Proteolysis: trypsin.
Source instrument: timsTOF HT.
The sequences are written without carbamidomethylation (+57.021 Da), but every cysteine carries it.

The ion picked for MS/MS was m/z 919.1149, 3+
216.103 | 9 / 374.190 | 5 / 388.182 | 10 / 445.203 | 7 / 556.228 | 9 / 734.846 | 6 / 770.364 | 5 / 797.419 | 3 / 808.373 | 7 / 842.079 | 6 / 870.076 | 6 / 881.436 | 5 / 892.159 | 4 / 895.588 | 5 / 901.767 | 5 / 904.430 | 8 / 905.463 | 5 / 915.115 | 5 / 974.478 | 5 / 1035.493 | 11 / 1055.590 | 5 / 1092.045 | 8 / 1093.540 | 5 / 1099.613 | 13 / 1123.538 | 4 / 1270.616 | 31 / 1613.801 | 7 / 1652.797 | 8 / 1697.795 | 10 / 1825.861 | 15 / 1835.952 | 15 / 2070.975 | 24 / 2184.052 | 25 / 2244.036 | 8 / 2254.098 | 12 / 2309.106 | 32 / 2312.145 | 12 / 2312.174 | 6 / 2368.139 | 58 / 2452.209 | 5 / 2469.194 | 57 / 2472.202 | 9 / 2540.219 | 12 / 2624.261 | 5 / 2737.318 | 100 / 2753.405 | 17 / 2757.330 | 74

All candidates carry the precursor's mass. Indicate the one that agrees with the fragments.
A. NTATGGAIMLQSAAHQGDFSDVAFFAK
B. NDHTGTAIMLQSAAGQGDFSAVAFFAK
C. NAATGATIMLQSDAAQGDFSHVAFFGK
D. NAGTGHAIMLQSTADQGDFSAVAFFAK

Choice A (NTATGGAIMLQSAAHQGDFSDVAFFAK).

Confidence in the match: high
Fragment assignments: 797.419 (y7) | 734.846 (y13++) | 770.364 (y14++) | 1697.795 (y16) | 1825.861 (y17) | 1035.493 (y19++) | 2254.098 (y21) | 2368.139 (y23) | 2469.194 (y24) | 2540.219 (y25) | 1270.616 (y25++) | 388.182 (b4) | 445.203 (b5) | 2244.036 (b23) | 904.430 (y17-H2O++) | 2624.261 (y26-NH3)